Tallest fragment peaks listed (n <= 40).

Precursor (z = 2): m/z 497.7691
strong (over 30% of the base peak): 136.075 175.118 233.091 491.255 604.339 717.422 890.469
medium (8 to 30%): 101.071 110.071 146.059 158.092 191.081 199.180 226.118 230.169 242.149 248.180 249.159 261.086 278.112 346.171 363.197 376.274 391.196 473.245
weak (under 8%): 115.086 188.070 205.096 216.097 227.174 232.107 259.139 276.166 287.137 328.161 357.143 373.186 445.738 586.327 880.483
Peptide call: NYLLQSTR
Confidence: very strong
PTMs: none
Calculated mass: 993.5243 Da
Precursor mass error: -0.7 ppm
Explained intensity: 69%
Cleavages seen: 7 of 7
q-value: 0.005
Source protein: Vacuolar protein sorting-associated protein 35 (NEMVEDRAFT_v1g161846, A7RRD4)
Position in protein: 122-129
Organism: Nematostella vectensis
Order not shown by the fragments: none
Fragment assignments: 604.339 y5, 717.422 y6, 136.075 imm. Y, 491.255 y4, 175.118 y1, 391.196 b3, 278.112 b2, 363.197 y3, 158.092 y1-NH3, 199.180 int LL-CO, 346.171 y3-NH3, 101.071 imm. Q, 261.086 b2-NH3, 242.149 int LQ, 473.245 y4-H2O, 259.139 y2-NH3, 373.186 b3-H2O, 276.166 y2, 880.483 y7, 227.174 int LL, 216.097 int QS, 586.327 y5-H2O

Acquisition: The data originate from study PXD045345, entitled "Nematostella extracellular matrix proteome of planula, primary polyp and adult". The biological source of the sample is Nematostella vectensis. Recorded for this sample: material: decellularized mesoglea (extracellular matrix). enzyme=trypsin. Data acquired on Q Exactive.